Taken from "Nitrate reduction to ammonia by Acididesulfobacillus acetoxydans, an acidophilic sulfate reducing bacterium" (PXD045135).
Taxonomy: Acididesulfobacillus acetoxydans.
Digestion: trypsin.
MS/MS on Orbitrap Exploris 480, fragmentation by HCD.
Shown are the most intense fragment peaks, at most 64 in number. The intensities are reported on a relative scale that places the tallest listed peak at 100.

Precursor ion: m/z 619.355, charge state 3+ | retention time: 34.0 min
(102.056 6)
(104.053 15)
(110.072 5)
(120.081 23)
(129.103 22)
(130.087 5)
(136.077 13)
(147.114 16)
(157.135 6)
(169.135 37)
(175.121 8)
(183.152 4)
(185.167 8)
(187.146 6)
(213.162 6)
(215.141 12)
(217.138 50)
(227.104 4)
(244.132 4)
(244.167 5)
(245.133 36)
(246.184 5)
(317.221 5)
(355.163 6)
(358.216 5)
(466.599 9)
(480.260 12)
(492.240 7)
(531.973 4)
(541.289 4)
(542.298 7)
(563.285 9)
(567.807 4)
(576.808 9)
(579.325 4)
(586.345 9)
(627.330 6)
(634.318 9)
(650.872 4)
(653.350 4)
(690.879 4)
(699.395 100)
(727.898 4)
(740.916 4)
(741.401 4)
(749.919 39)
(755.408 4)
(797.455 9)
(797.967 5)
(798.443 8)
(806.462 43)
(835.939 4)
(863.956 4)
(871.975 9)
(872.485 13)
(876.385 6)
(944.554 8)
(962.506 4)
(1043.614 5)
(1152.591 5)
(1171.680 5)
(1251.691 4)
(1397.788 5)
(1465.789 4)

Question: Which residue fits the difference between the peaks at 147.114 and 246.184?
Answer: The step is 99.070; valine (V) has residue mass 99.068 and matches it.

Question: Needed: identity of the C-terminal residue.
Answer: Lysine, K.

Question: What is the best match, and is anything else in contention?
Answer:
1. LMLTPEQVVERTAAAVK (prob. 0.99)

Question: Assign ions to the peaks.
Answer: 147.114 y1; 246.184 y2; 317.221 y3; 944.554 y9; 1043.614 y10; 1171.680 y11; 586.345 y11^2; 650.872 y12^2; 1397.788 y13; 699.395 y13^2; 749.919 y14^2; 806.462 y15^2; 871.975 y16^2; 245.133 b2; 358.216 b3; 129.103 y1-H2O; 130.087 y1-NH3; 690.879 y13-NH3^2; 740.916 y14-H2O^2; 741.401 y14-NH3^2; 797.455 y15-H2O^2; 217.138 a2; 187.146 int. LT-CO; 215.141 int. LT; 227.104 int. PE; 244.132 int. TAA; 355.163 int. PEQ; 102.056 immonium E; 104.053 immonium M

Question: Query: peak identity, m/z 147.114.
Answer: m/z 147.114, ion y1, the last residue (K), charge 1+.

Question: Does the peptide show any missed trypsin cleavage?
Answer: Yes, 1; the enzyme did not cut after R11.

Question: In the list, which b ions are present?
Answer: b2 and b3.